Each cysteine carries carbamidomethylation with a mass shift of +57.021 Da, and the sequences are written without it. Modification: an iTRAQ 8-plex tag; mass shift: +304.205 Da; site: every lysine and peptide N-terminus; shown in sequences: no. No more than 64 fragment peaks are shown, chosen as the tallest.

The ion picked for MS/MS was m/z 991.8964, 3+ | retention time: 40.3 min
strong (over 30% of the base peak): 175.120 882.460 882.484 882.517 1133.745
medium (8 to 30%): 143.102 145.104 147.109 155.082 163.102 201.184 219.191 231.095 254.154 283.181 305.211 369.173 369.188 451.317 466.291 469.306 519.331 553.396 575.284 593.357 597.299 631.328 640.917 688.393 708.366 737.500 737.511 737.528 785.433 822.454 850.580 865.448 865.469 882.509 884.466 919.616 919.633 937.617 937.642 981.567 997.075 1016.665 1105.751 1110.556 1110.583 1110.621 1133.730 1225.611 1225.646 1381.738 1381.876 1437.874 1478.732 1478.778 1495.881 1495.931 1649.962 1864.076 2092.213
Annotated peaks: y7 at 882.484, b5 at 1133.745, y1 at 175.120, y10 at 1225.611, y6 at 785.433, y8 at 981.567, y7-NH3 at 865.448, b9 at 1495.931, b7 at 1381.876, y13 at 1478.778, b1 at 737.511, b11 at 1649.962, b6++ at 640.917, b13 at 1864.076, y4 at 575.284, b4-H2O at 1016.665, y9 at 1110.583, b15 at 2092.213, b14++ at 997.075, b3 at 937.617, y12 at 1381.738, GP internal at 155.082, b3-H2O at 919.616
Peptide call: KLSPVFTGGPGVDEVPPIWVDR
Certainty: 0.99
Mods: only the fixed ones; Bonds covered: 15 of 21; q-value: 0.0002; Order not shown by the fragments: L2-S3, P4-V5, P17-I18, W19-D21

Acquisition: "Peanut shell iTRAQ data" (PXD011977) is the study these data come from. Biological source: Arachis hypogaea. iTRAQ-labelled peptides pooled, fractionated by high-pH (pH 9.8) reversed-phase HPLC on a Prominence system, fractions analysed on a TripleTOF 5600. Experimental condition: run type: fraction series; material: shell; extract: high-pH reversed-phase peptide fraction; itraq channels: mixed treatment conditions. The enzyme used for digestion was trypsin. Instrument for these spectra: TripleTOF 5600.